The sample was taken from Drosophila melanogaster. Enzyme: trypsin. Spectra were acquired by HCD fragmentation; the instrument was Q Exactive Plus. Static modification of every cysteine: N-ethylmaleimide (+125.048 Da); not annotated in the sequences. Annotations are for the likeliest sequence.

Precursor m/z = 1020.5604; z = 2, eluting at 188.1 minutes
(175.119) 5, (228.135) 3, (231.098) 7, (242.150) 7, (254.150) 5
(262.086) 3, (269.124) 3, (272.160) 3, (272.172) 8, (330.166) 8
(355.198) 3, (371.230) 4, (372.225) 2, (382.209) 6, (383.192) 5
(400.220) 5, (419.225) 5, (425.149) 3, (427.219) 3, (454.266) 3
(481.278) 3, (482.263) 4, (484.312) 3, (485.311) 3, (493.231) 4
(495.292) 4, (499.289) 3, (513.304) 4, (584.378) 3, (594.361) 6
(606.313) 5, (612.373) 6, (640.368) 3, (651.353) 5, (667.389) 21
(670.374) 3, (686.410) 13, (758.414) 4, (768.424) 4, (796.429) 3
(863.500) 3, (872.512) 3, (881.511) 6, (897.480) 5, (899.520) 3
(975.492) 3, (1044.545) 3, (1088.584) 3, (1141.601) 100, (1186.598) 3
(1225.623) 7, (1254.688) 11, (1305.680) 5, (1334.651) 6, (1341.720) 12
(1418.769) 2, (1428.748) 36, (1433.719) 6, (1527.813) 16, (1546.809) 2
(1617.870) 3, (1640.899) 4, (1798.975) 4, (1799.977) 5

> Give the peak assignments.
175.119 = y1 +R, 272.172 = y2 +P, 667.389 = y6, 796.429 = y7 +E, 897.480 = y8 +T, 1044.545 = y9 +F, 1141.601 = y10 +P, 1254.688 = y11 +L, 1341.720 = y12 +S, 1428.748 = y13 +S, 1527.813 = y14 +V, 1640.899 = y15 +L, 1798.975 = y17 +GT, 242.150 = b2 +LQ, 400.220 = b4 +GT, 513.304 = b5 +L, 612.373 = b6 +V, 899.520 = b9 +SSL, 382.209 = b4-H2O, 383.192 = b4-NH3, 495.292 = b5-H2O, 594.361 = b6-H2O, 768.424 = b8-H2O, 881.511 = b9-H2O, 372.225 = a4, 485.311 = a5, 584.378 = a6, 228.135 = int(QV), 231.098 = int(TE), 254.150 = int(GTL-H2O), 272.160 = int(GTL), 371.230 = int(GTLV), 1799.977 = y17 M+1

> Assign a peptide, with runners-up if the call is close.
#1 LQGTLVSSLPFTEPAQVPR (secure, 99%)
Another precursor seems to contribute: M[+15.9949]NYAQLNDFGNLIISQGK (2+, m/z 1021.50): 262.086 = b2, 419.225 = y4, 425.149 = b3, 1305.680 = y12, 1418.769 = y13, 1617.870 = y15